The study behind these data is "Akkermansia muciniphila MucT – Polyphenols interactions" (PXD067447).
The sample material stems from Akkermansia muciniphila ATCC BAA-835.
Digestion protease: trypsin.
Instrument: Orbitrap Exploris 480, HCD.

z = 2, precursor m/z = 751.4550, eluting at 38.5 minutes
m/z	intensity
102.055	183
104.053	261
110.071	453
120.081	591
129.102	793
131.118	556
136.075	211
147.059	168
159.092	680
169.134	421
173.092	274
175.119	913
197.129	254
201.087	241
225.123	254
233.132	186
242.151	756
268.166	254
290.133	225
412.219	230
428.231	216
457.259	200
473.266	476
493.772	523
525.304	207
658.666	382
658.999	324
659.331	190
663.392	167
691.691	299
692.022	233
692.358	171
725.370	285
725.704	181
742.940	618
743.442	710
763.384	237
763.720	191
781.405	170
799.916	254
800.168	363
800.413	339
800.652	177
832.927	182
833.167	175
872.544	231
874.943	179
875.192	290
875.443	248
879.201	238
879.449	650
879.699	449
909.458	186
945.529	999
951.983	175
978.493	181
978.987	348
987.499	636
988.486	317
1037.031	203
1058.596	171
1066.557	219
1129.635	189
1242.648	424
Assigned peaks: {"y1 +R": 175.119, "y8": 872.544, "prec-17^2": 742.940, "immonium F": 120.081, "prec-17^2 iso1": 743.442}
Rank 1: RFLNVPVVFLAAR
Probability correct: 60%
Measured neutral mass: 1500.895 Da